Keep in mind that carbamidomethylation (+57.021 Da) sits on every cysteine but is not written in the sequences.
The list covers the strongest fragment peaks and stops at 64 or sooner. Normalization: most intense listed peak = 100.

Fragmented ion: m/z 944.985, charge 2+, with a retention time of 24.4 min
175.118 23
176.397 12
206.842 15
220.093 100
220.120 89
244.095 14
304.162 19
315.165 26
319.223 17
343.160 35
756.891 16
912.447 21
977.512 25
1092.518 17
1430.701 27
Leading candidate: (ac)-SNVVQARDNSQVFGVAR (fairly high)
Elemental formula: C79H129N27O27 | Monoisotopic mass: 1887.9551 Da | Intensity explained: 42% | Precursor neutral mass: 1887.955 Da
Fragment assignments: 175.118 = y1+; 244.095 = b2+; 304.162 = int VFG; 315.165 = a3+; 343.160 = b3+; 912.447 = b8+; 977.512 = y9+; 1430.701 = y13-NH3+

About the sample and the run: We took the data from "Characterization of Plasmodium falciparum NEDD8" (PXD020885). The sample comes from Saccharomyces cerevisiae. Proteolysis: trypsin. Tandem mass spectra were obtained on Q Exactive HF by means of HCD fragmentation.